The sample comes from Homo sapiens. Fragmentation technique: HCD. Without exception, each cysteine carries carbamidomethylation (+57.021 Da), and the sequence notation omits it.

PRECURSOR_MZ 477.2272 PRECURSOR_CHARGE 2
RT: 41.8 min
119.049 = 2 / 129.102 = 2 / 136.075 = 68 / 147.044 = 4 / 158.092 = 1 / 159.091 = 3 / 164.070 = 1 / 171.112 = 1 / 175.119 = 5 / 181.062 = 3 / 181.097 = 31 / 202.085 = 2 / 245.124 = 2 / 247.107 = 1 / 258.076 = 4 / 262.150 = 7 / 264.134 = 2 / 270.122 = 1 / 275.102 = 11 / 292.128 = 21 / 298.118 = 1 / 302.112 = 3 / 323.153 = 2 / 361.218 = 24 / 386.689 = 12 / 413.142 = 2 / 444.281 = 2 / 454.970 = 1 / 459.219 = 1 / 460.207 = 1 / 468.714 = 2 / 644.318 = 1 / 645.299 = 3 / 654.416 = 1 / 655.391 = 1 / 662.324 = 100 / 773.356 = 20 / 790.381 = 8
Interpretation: YQWDVSR [0.99]
Modifications: none
Mass error: -0.5 ppm
Explained intensity: 83%
Organism: Homo sapiens
Measured neutral mass: 952.440 Da
Stretches of unproven order: W3-D4
Interpreted peaks: 136.075 Imm-Y; 158.092 y1-NH3; 159.091 Imm-W; 175.119 y1; 245.124 y2-NH3; 262.150 y2; 264.134 a2; 275.102 b2-NH3; 292.128 b2; 302.112 int(WD); 323.153 y5-NH3^2+; 361.218 y3; 386.689 y6-H2O^2+; 459.219 y4-NH3; 468.714 prec-NH3^2+; 644.318 y5-H2O; 645.299 y5-NH3; 662.324 y5; 773.356 y6-NH3; 790.381 y6